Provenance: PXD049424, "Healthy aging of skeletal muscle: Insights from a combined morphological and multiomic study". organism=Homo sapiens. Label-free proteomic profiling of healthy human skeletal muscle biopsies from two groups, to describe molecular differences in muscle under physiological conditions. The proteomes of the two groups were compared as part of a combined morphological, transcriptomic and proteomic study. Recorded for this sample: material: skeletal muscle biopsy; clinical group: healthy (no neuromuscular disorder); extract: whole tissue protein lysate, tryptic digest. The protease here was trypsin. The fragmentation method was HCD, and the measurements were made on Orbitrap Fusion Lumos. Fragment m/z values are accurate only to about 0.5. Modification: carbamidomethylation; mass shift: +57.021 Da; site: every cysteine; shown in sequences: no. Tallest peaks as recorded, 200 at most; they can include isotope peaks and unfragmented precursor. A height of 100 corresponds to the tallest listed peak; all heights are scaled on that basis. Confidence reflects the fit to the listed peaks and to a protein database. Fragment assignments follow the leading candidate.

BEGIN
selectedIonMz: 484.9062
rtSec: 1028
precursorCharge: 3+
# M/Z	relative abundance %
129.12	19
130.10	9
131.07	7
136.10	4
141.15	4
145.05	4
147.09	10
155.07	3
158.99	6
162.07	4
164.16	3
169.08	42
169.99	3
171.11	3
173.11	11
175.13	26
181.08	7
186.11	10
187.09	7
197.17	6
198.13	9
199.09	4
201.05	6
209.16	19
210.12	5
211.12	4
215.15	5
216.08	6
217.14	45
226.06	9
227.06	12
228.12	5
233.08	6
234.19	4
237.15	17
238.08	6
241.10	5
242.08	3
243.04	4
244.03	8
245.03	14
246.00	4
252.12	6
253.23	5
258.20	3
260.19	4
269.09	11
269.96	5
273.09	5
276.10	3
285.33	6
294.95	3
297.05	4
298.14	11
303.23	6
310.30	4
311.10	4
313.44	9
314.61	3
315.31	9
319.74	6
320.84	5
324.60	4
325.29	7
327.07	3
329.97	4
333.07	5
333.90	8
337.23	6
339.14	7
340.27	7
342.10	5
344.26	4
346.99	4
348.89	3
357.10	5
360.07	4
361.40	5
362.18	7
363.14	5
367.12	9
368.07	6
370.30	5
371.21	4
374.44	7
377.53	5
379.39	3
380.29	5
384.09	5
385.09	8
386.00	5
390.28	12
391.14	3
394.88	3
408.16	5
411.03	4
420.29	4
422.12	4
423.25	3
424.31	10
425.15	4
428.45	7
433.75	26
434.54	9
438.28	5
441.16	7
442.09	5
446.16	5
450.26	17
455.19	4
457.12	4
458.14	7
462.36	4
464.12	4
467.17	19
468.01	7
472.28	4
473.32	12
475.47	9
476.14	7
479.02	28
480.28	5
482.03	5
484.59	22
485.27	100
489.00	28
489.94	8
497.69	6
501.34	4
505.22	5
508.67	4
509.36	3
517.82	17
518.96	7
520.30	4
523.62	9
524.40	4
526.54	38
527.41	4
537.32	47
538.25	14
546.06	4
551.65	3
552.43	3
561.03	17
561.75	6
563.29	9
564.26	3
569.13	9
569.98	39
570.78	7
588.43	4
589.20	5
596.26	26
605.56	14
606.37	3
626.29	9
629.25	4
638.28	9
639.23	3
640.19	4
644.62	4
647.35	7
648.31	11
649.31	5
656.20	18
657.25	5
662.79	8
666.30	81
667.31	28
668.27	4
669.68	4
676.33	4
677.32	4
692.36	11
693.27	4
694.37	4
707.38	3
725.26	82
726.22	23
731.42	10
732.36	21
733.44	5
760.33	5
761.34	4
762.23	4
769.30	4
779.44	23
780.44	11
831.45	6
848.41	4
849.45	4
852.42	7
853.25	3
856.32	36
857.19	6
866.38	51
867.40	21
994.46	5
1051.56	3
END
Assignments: 175.13 y1; 303.23 y2; 450.26 y3; 537.32 y4; 666.30 y5; 779.44 y6; 390.28 y6^2; 866.38 y7; 433.75 y7^2; 1051.56 y9; 526.54 y9^2; 569.98 y10^2; 605.56 y11^2; 662.79 y12^2; 244.03 b2; 648.31 y5-H2O; 226.06 b2-H2O; 227.06 b2-NH3; 298.14 b3-NH3; 441.16 b5-H2O; 479.02 prec-H2O^3; 538.25 y4 iso1; 667.31 y5 iso1; 780.44 y6 iso1; 867.40 y7 iso1
Candidates: {"QDASGQSLESFKR": "99%"}
Calculated monoisotopic mass: 1451.7005 Da
Bonds covered: 11 of 12
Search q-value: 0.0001
Taxon: Homo sapiens